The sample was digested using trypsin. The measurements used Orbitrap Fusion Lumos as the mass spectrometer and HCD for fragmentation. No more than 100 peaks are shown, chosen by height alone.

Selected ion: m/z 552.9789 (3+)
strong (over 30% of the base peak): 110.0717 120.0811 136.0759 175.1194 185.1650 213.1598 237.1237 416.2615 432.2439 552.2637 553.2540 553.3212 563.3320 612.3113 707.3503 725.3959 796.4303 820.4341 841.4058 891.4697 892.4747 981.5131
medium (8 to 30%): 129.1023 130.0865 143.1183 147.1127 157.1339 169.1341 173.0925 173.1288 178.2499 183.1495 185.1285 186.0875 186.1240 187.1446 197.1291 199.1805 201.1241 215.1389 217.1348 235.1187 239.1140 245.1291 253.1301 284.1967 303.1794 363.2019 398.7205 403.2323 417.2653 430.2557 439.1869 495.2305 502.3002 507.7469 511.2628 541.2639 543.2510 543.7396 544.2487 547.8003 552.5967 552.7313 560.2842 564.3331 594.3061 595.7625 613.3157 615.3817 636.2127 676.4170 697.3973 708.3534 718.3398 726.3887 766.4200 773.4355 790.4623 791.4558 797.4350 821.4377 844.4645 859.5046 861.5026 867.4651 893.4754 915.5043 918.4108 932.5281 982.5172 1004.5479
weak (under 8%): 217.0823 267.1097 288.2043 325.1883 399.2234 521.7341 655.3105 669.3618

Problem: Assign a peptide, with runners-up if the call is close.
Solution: RQPETIAANLFGALR (99%)

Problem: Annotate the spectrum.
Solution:
120.0811,Imm-F
175.1194,y(1)
288.2043,y(2)
363.2019,b(6)++
398.7205,b(7)++
399.2234,b(7)++ iso1
416.2615,y(4)
417.2653,y(4) iso1
511.2628,b(4)
547.8003,b(10)++
563.3320,y(5)
564.3331,y(5) iso1
594.3061,b(5)-H2O
612.3113,b(5)
613.3157,b(5) iso1
676.4170,y(6)
697.3973,a(6)
725.3959,b(6)
773.4355,y(7)-NH3
790.4623,y(7)
796.4303,b(7)
797.4350,b(7) iso1
844.4645,y(8)-NH3
861.5026,y(8)
867.4651,b(8)
915.5043,y(9)-NH3
932.5281,y(9)
981.5131,b(9)
982.5172,b(9) iso1

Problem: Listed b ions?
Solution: b4, b5, b6, b7, b8, b9 and b10.

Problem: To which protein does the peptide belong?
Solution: Threonylcarbamoyl-AMP synthase (Moth_2395, Q2RFW2), residues 299 to 313; number of other genes with the same peptide: 1.